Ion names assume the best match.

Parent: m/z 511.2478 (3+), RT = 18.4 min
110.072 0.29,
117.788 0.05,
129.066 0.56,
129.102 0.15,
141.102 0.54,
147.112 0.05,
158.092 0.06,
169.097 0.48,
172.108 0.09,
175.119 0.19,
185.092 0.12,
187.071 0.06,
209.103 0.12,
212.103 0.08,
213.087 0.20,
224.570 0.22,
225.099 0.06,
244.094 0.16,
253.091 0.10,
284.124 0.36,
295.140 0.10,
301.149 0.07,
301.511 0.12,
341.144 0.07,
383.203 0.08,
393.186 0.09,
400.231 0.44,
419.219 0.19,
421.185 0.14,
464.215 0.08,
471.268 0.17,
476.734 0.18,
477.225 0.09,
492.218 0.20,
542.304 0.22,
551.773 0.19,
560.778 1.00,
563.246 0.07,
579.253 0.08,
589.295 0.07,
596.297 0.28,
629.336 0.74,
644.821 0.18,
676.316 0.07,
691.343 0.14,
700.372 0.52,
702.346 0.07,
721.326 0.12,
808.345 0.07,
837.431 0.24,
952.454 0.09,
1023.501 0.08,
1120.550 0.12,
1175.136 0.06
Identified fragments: y12++ 560.778, y7+ 629.336, b2+ 129.066, internal PA-CO 141.102, y8+ 700.372, internal PA 169.097, y4+ 400.231, internal ADP 284.124, imm. H 110.072, y13++ 596.297, y9+ 837.431, y6+ 542.304, internal PADHA 492.218, internal DP 213.087, y12-H2O++ 551.773, y1+ 175.119, y9++ 419.219, y14++ 644.821, y10++ 476.734, y5+ 471.268, b3+ 244.094, internal PADH 421.185, internal DP-CO 185.092, internal HA 209.103, y12+ 1120.550, internal DH 253.091, y10+ 952.454, y4-NH3+ 383.203, y11+ 1023.501, internal PADHAS 579.253, b4+ 341.144, internal ASAA 301.149, y1-NH3+ 158.092, internal AD 187.071, internal DH-CO 225.099
Hits:
1. GADPAPADHASAAPAGR, 0.99
Modified residues: none
Elemental formula: C63H98N22O23
Calculated monoisotopic mass: 1530.7175 Da
Error: +2.6 ppm
Explained intensity: 83%
Bond coverage: 13 of 16
Measured neutral mass: 1530.722 Da

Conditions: Sample: Streptomyces peucetius subsp. caesius. Enzymatic digestion was performed using trypsin. Setup: Q Exactive HF, HCD.